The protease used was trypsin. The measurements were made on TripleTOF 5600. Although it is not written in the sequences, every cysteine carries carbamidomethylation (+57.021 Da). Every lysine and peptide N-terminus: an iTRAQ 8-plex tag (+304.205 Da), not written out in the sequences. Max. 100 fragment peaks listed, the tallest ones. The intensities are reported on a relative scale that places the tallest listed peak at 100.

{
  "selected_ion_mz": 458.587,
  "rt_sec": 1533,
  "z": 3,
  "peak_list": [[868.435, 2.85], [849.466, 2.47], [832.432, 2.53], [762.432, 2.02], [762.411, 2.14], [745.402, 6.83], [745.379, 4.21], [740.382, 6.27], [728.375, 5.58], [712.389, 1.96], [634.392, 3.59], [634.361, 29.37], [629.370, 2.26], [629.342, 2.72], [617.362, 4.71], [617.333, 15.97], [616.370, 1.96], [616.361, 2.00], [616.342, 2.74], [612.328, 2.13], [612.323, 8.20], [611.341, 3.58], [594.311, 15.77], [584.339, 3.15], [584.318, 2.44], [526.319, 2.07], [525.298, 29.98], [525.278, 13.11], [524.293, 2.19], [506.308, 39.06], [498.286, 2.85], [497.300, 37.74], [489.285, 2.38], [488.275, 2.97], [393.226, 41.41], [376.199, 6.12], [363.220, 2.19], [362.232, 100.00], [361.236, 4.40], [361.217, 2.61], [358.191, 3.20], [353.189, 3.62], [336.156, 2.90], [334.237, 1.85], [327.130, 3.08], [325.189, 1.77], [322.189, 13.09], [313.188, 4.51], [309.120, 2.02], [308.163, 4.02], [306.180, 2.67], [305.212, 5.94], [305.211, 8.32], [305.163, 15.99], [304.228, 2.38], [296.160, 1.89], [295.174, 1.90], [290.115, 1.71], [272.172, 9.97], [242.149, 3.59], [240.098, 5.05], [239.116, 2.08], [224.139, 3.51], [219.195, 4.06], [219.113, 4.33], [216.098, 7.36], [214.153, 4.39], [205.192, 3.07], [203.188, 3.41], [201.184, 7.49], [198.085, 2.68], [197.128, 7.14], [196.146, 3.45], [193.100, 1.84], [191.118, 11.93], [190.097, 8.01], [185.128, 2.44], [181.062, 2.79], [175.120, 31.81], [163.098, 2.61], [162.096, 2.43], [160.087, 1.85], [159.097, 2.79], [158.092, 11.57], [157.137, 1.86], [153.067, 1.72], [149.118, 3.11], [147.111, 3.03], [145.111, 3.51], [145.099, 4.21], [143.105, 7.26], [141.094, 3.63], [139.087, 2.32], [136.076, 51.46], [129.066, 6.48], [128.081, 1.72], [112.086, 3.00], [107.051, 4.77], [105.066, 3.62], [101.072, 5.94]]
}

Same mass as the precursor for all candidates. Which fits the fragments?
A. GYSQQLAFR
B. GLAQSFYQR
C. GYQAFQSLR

The answer is A, GYSQQLAFR. How many b and y ions does each candidate match? 12 for A, 2 for B and 4 for C.

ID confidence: high, 99%
Fragment annotation: 101.072 Imm-Q; 112.086 Imm-R-NH3; 136.076 Imm-Y; 158.092 y1-NH3; 175.120 y1; 185.128 int(LA); 191.118 int(AF-CO); 198.085 int(SQ-H2O); 214.153 int(QL-CO); 216.098 int(SQ); 219.113 int(AF); 242.149 int(QL); 305.163 y2-NH3; 305.212 intact tag; 313.188 int(QLA); 322.189 y2; 334.237 a1; 362.232 b1; 376.199 y3-NH3; 393.226 y3; 489.285 y4-NH3; 497.300 a2; 506.308 y4; 525.298 b2; 584.339 a3; 594.311 b3-H2O; 612.328 b3; 617.333 y5-NH3; 634.361 y5; 712.389 a4; 740.382 b4; 745.402 y6-NH3; 762.432 y6; 832.432 y7-NH3; 849.466 y7; 868.435 b5